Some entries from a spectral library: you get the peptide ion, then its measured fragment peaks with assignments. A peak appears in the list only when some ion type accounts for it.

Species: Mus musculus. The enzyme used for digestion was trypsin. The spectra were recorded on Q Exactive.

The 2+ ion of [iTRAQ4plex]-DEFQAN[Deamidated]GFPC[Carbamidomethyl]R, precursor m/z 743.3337
120.08, 2621 [immonium F]
133.04, 1221 [immonium C(cam)]
145.11, 10000 [cleaved tag]
158.09, 1156 [y1-NH3]
175.12, 6227 [y1]
260.14, 2391 [b1]
361.18, 1697 [a2]
389.18, 2056 [b2]
415.17, 4596 [y3-NH3]
432.20, 1653 [y3]
508.25, 1318 [a3]
536.25, 2286 [b3]
636.29, 8663 [y5]
664.30, 1562 [b4]
751.32, 2278 [y6]
822.36, 1745 [y7]
Match confidence: 99%

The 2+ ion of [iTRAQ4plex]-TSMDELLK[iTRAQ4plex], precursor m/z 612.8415
145.11, 2923 [cleaved tag]
218.16, 813 [a1]
246.16, 953 [b1]
291.21, 5925 [y1]
404.30, 2579 [y2]
471.24, 10000 [internal DELL]
517.38, 920 [y3]
579.26, 1733 [b4]
646.42, 1177 [y4]
708.30, 1794 [b5]
761.46, 597 [y5]
821.38, 905 [b6]
892.49, 617 [y6]
979.53, 801 [y7]
Match confidence: 99%

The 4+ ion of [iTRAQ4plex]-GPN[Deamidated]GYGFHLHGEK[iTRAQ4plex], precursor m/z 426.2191
110.07, 5103 [immonium H]
120.08, 2302 [immonium F]
136.08, 10000 [immonium Y]
145.11, 1186 [cleaved tag]
174.13, 656 [a1]
195.09, 331 [internal HG]
202.13, 2068 [b1]
223.15, 1578 [internal HL-CO]
251.15, 1771 [internal HL]
285.14, 907 [internal FH]
291.21, 4348 [y1]
307.67, 1249 [y4++]
342.16, 2900 [internal GFH]
398.22, 370 [internal FHL]
402.25, 1046 [y2-H2O]
414.21, 2451 [b3]
420.26, 1207 [y2]
432.74, 623 [y6++]
443.24, 1815 [a4]
455.24, 512 [internal GFHL]
471.23, 4402 [b4]
477.28, 5449 [y3]
534.79, 448 [y8++]
614.34, 4189 [y4]
691.32, 354 [b6]
727.42, 1224 [y5]
Match confidence: 95%

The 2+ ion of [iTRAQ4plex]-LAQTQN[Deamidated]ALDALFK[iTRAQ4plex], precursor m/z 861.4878
120.08, 2494 [immonium F]
145.11, 5766 [cleaved tag]
230.20, 3544 [a1]
258.19, 3698 [b1]
291.21, 8250 [y1]
300.16, 2113 [internal N[Deamidated]AL]
329.23, 2650 [b2]
429.30, 1967 [a3]
438.28, 10000 [y2]
457.29, 6236 [b3]
540.33, 2173 [b4-H2O]
551.37, 3019 [y3]
558.34, 1079 [b4]
622.41, 6174 [y4]
686.40, 2560 [b5]
737.43, 2282 [y5]
801.43, 2607 [b6]
850.51, 1599 [y6]
872.46, 1149 [b7]
921.55, 5373 [y7]
1036.58, 2348 [y8]
1147.61, 1187 [y9-NH3]
Match confidence: 99%

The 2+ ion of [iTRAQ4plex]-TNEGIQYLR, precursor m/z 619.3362
101.07, 1289 [immonium Q]
136.08, 3042 [immonium Y]
145.11, 4370 [cleaved tag]
158.09, 1421 [y1-NH3]
175.12, 7651 [y1]
218.16, 4591 [a1]
246.16, 3066 [b1]
271.18, 1516 [y2-NH3]
360.20, 1766 [b2]
434.24, 1410 [y3-NH3]
451.27, 1205 [y3]
461.25, 1347 [a3]
489.24, 2359 [b3]
546.26, 4846 [b4]
579.33, 1709 [y4]
610.33, 1612 [prec-H2O++]
659.35, 3762 [b5]
692.41, 1012 [y5]
749.43, 7936 [y6]
787.41, 3968 [b6]
878.47, 3211 [y7]
950.47, 1214 [b7]
975.49, 1458 [y8-NH3]
992.52, 10000 [y8]
Match confidence: 99%